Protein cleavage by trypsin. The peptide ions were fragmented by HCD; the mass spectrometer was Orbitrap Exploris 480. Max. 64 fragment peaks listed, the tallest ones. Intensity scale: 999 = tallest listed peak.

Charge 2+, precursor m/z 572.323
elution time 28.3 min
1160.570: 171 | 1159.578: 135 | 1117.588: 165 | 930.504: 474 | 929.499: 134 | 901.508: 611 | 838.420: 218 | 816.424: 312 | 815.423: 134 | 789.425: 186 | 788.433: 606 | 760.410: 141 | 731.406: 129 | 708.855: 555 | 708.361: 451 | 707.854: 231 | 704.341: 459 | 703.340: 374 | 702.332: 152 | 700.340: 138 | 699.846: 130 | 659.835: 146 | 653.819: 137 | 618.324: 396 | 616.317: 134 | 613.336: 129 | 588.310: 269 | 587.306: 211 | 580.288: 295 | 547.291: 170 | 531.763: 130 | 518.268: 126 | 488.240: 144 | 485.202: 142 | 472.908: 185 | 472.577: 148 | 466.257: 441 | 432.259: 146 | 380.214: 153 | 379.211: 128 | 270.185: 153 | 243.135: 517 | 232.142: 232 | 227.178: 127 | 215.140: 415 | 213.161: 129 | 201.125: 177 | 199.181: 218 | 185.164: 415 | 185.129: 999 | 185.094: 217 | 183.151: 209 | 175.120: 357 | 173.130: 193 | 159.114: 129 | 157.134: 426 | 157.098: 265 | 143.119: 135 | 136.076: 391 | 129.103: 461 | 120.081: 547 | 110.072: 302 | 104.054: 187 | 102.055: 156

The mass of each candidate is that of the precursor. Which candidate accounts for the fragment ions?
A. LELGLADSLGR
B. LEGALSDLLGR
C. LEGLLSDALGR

A. Count the b and y ions that match: 9 for A, 4 for B and 6 for C.

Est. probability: 99%
Assigned peaks:
102.055	imm. E
175.120	y1
215.140	a2
232.142	y2
243.135	b2
432.259	y4
547.291	y5
618.324	y6
731.406	y7
788.433	y8
901.508	y9